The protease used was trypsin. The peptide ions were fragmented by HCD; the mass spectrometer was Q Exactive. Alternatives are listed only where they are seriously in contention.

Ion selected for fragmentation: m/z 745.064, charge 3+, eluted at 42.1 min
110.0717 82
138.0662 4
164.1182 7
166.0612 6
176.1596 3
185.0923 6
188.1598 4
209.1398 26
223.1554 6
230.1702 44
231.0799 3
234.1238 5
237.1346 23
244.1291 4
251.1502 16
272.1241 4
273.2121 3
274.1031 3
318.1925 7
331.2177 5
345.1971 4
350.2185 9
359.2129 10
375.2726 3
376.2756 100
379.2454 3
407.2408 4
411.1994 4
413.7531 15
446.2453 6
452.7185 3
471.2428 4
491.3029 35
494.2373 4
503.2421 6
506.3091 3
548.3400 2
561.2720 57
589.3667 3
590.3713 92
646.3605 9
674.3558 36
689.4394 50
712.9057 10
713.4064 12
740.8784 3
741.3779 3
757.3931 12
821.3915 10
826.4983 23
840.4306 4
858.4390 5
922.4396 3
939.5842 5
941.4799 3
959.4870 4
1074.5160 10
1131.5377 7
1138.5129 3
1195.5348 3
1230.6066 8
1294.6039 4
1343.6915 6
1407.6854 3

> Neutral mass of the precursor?
2232.170 Da, which is the difference m/z − 1.00728 multiplied by 3.

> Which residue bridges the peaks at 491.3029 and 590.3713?
The difference is 99.0684, which corresponds to valine (V), residue mass 99.0684.

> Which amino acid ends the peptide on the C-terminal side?
Lysine (K).

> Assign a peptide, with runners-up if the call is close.
[TMT6plex]-ESDIM[Oxidation]TTN[Deamidated]GVIHVVDK[TMT6plex] 98%

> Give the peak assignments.
imm H 110.0717, internal-HV-CO 209.1398, internal-IH-CO 223.1554, intact tag 230.1702, internal-HV 237.1346, internal-IH 251.1502, internal-N[Deamidated]GV 272.1241, internal-TN[Deamidated]G 274.1031, a(1) 331.2177, internal-VIH 350.2185, b(1) 359.2129, y(1) 376.2756, internal-GVIH 407.2408, y(5)²⁺ 413.7531, b(2) 446.2453, y(2) 491.3029, y(8)²⁺ 548.3400, b(3) 561.2720, y(3) 590.3713, a(4) 646.3605, b(4) 674.3558, y(4) 689.4394, b(5)-CH4SO 757.3931, b(5) 821.3915, y(5) 826.4983, b(6)-CH4SO 858.4390, b(6) 922.4396, y(6) 939.5842, b(7)-CH4SO 959.4870, b(8)-CH4SO 1074.5160, b(9)-CH4SO 1131.5377, b(8) 1138.5129, b(9) 1195.5348, b(10)-CH4SO 1230.6066, b(10) 1294.6039, b(11)-CH4SO 1343.6915, b(11) 1407.6854

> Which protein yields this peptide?
Periostin (Postn, Q62009), residues 613 to 628.

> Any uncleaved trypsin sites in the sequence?
None.